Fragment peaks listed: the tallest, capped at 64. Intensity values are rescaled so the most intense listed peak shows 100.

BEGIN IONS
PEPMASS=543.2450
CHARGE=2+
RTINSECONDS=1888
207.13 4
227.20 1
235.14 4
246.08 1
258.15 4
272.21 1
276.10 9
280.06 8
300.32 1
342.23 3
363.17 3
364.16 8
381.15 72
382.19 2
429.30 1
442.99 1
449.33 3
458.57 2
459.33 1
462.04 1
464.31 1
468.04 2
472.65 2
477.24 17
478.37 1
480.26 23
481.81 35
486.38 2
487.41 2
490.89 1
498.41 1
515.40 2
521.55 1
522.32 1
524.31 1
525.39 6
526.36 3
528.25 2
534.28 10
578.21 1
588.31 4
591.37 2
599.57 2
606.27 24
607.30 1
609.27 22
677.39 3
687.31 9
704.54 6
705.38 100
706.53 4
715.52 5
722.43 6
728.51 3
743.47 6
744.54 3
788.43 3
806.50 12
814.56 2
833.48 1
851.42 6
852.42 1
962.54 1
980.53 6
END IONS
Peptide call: SFEIEVTC[Propionamide]S
Estimated confidence: 75%
Marked peaks:
| m/z | ion |
|---|---|
| 207.13 | a2 |
| 235.14 | b2 |
| 280.06 | y2 |
| 363.17 | y3-H2O |
| 364.16 | b3 |
| 381.15 | y3 |
| 382.19 | y3 M+1 |
| 449.33 | a4 |
| 477.24 | b4 |
| 478.37 | b4 M+1 |
| 480.26 | y4 |
| 534.28 | p-H2O++ |
| 588.31 | b5-H2O |
| 606.27 | b5 |
| 607.30 | b5 M+1 |
| 609.27 | y5 |
| 677.39 | a6 |
| 687.31 | b6-H2O |
| 705.38 | b6 |
| 706.53 | b6 M+1 |
| 722.43 | y6 |
| 788.43 | b7-H2O |
| 806.50 | b7 |
| 851.42 | y7 |
| 852.42 | y7 M+1 |

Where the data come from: The specimen is from Mycobacterium tuberculosis variant bovis BCG. Digested with trypsin. Spectra were acquired on LTQ Orbitrap Velos Pro. Fragment masses are of low resolution, good to about 0.5 m/z.